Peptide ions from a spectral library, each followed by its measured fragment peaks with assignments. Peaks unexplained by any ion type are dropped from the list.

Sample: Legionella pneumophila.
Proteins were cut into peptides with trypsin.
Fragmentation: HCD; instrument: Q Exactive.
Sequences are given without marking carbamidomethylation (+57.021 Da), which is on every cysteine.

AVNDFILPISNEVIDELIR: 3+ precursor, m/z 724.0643
(102.055, 5) "immonium E"
(120.081, 25) "immonium F"
(143.118, 40) "a(2)"
(171.113, 24) "b(2)"
(175.119, 23) "y(1)"
(183.149, 37) "internal LP-CO"
(201.123, 10) "internal IS"
(202.082, 10) "internal SN"
(211.144, 24) "internal LP"
(229.118, 6) "internal EV"
(230.077, 9) "internal ND"
(244.093, 8) "internal NE"
(285.156, 7) "b(3)"
(288.202, 13) "y(2)"
(298.176, 10) "internal PIS"
(331.125, 15) "internal SNE"
(376.186, 7) "internal DFI"
(377.145, 29) "internal NDF"
(400.182, 11) "b(4)"
(401.287, 11) "y(3)"
(412.218, 6) "internal PISN"
(490.230, 16) "internal NDFI"
(519.256, 6) "a(5)"
(530.329, 35) "y(4)"
(541.262, 29) "internal PISNE"
(547.251, 15) "b(5)"
(640.329, 7) "internal PISNEV"
(643.308, 6) "b(6)-NH3"
(645.356, 52) "y(5)"
(660.335, 22) "b(6)"
(699.385, 14) "y(12)^2"
(756.392, 7) "b(7)-NH3"
(758.441, 100) "y(6)"
(773.419, 18) "b(7)"
(857.510, 48) "y(7)"
(986.552, 10) "y(8)"
(1100.596, 17) "y(9)"
(1187.625, 32) "y(10)"
(1300.711, 6) "y(11)"
(1397.768, 12) "y(12)"
Confidence in the match: 0.99

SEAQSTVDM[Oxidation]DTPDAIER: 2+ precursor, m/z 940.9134
(101.071, 11) "immonium Q"
(175.119, 26) "y(1)"
(189.087, 21) "a(2)"
(199.071, 5) "b(2)-H2O"
(200.103, 31) "internal AQ"
(216.098, 9) "internal QS"
(217.082, 77) "b(2)"
(270.108, 8) "b(3)-H2O"
(287.135, 12) "y(2)-NH3"
(288.119, 39) "b(3)"
(304.161, 37) "y(2)"
(311.134, 5) "internal EAQ-H2O"
(316.150, 5) "internal TVD"
(329.145, 4) "internal EAQ"
(388.183, 4) "a(4)"
(398.167, 10) "b(4)-H2O"
(416.177, 28) "b(4)"
(417.245, 23) "y(3)"
(485.199, 7) "b(5)-H2O"
(488.283, 37) "y(4)"
(503.209, 14) "b(5)"
(586.247, 12) "b(6)-H2O"
(603.308, 5) "y(5)"
(604.257, 5) "b(6)"
(685.315, 16) "b(7)-H2O"
(700.362, 100) "y(6)"
(703.326, 5) "b(7)"
(788.352, 8) "y(14)-H2O^2"
(801.410, 47) "y(7)"
(916.437, 31) "y(8)"
(999.474, 11) "y(9)-CH4SO"
(1063.473, 26) "y(9)"
(1114.501, 40) "y(10)-CH4SO"
(1160.490, 5) "y(10)-H2O"
(1178.499, 94) "y(10)"
(1213.569, 20) "y(11)-CH4SO"
(1277.568, 36) "y(11)"
(1314.618, 14) "y(12)-CH4SO"
(1378.616, 30) "y(12)"
(1401.649, 16) "y(13)-CH4SO"
(1447.639, 4) "y(13)-H2O"
(1465.647, 40) "y(13)"
Confidence in the match: 0.99

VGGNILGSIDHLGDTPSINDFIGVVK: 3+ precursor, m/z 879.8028
(110.072, 14) "immonium H"
(120.081, 12) "immonium F"
(129.102, 27) "a(2)"
(147.113, 28) "y(1)"
(157.097, 43) "b(2)"
(172.072, 19) "internal GN"
(200.139, 14) "internal NI-CO"
(214.118, 21) "b(3)"
(228.134, 10) "internal NI"
(229.093, 42) "internal GGN"
(246.181, 45) "y(2)"
(285.156, 18) "internal GNI"
(300.166, 17) "a(4)"
(311.135, 14) "b(4)-NH3"
(328.161, 85) "b(4)"
(342.177, 64) "internal GGNI"
(402.271, 66) "y(4)"
(413.250, 77) "a(5)"
(424.219, 69) "b(5)-NH3"
(441.245, 73) "b(5)"
(515.355, 23) "y(5)"
(526.335, 17) "a(6)"
(527.246, 13) "internal PSIND"
(537.303, 27) "b(6)-NH3"
(554.330, 25) "b(6)"
(594.835, 45) "y(11)^2"
(662.424, 38) "y(6)"
(777.450, 17) "y(7)"
(856.454, 19) "y(16)^2"
(891.493, 46) "y(8)"
(913.969, 11) "y(17)^2"
(1004.577, 20) "y(9)"
(1014.025, 15) "y(19)^2"
(1033.531, 19) "y(20)-H2O^2"
(1042.536, 100) "y(20)^2"
(1090.074, 19) "y(21)-H2O^2"
(1091.613, 20) "y(10)"
(1099.078, 96) "y(21)^2"
(1155.621, 15) "y(22)^2"
(1188.662, 92) "y(11)"
(1269.663, 22) "y(25)^2"
(1289.711, 35) "y(12)"
(1461.758, 59) "y(14)"
(1574.841, 17) "y(15)"
Confidence in the match: 0.99

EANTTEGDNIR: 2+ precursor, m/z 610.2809
(102.055, 9) "a(1)"
(173.092, 25) "a(2)"
(175.119, 19) "y(1)"
(183.076, 32) "b(2)-H2O"
(186.087, 6) "internal AN"
(188.103, 11) "internal NT-CO"
(198.087, 6) "internal NT-H2O"
(201.087, 19) "b(2)"
(216.098, 18) "internal NT"
(288.203, 6) "y(2)"
(297.119, 30) "b(3)-H2O"
(315.129, 9) "b(3)"
(398.167, 21) "b(4)-H2O"
(402.245, 29) "y(3)"
(416.177, 5) "b(4)"
(499.214, 5) "b(5)-H2O"
(501.236, 14) "y(9)-H2O^2"
(501.725, 5) "y(9)-NH3^2"
(517.273, 8) "y(4)"
(574.294, 100) "y(5)"
(685.326, 12) "y(6)-H2O"
(703.337, 89) "y(6)"
(786.373, 5) "y(7)-H2O"
(804.384, 95) "y(7)"
(887.422, 6) "y(8)-H2O"
(905.432, 38) "y(8)"
(1002.448, 6) "y(9)-NH3"
(1019.475, 20) "y(9)"
Confidence in the match: 0.99

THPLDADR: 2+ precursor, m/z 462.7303
(110.072, 13) "immonium H"
(112.087, 1) "immonium R-NH3"
(158.092, 1) "y(1)-NH3"
(175.119, 17) "y(1)"
(183.149, 2) "internal PL-CO"
(211.119, 9) "a(2)"
(211.144, 1) "internal PL"
(221.103, 4) "b(2)-H2O"
(239.114, 59) "b(2)"
(326.170, 2) "internal PLD"
(343.677, 4) "y(6)^2"
(361.183, 12) "y(3)"
(403.201, 3) "y(7)-H2O^2"
(412.207, 2) "y(7)^2"
(459.183, 1) "y(4)-NH3"
(476.210, 4) "y(4)"
(512.235, 2) "internal PLDAD"
(589.294, 4) "y(5)"
(668.336, 2) "y(6)-H2O"
(669.319, 2) "y(6)-NH3"
(686.347, 100) "y(6)"
Confidence in the match: 0.99

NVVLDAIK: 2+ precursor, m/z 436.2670
(129.102, 23) "y(1)-H2O"
(130.086, 8) "y(1)-NH3"
(147.113, 18) "y(1)"
(186.124, 100) "a(2)"
(214.118, 22) "b(2)"
(242.186, 4) "y(2)-H2O"
(260.196, 10) "y(2)"
(300.155, 12) "internal LDA"
(328.186, 11) "internal VLD"
(331.234, 10) "y(3)"
(399.223, 23) "internal VLDA"
(413.238, 4) "internal LDAI"
(446.261, 14) "y(4)"
(559.345, 32) "y(5)"
(658.413, 61) "y(6)"
Confidence in the match: 0.99